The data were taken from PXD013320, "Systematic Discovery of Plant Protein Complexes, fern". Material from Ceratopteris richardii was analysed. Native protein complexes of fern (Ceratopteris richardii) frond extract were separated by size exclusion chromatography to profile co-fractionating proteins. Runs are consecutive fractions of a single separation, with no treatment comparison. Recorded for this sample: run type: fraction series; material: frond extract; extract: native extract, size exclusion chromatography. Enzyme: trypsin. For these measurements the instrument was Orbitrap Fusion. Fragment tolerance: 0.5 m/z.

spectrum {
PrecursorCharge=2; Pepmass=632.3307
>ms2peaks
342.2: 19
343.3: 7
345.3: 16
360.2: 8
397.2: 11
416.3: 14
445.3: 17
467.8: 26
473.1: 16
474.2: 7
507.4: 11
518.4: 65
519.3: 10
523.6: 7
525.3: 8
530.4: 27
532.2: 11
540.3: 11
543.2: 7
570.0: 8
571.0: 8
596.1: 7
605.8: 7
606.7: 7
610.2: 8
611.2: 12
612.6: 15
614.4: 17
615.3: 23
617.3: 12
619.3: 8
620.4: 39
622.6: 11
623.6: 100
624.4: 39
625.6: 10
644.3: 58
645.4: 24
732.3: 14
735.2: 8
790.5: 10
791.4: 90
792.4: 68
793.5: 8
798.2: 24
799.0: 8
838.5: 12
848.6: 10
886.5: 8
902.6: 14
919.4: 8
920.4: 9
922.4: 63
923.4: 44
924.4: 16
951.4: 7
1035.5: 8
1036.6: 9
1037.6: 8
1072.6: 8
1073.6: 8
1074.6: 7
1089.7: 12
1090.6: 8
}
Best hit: LDIMFNNAGIR (confidence 0.99)
Mods: none; Calculated mass: 1262.6441 Da; Mass error: +2.1 ppm; Share of listed intensity explained: 54%; Bonds covered: 8 of 10; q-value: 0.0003; Protein: Uncharacterized protein (KP509_17G054700, A0A8T2SXY6); Protein positions: 86-96; Protein's organism: Ceratopteris richardii; Order taken from the database: L1-D2, G9-I10
Annotation: {"623.6": "p-H2O²⁺", "791.4": "y7", "518.4": "y9²⁺", "922.4": "y8", "644.3": "y6", "923.4": "y8 M+1", "620.4": "b5", "530.4": "y5", "645.4": "y6 M+1", "342.2": "b3", "445.3": "a4", "473.1": "b4", "345.3": "y3", "416.3": "y4", "1089.7": "b10", "848.6": "b7", "1035.5": "y9", "919.4": "b8", "1090.6": "b10 M+1", "474.2": "b4 M+1"}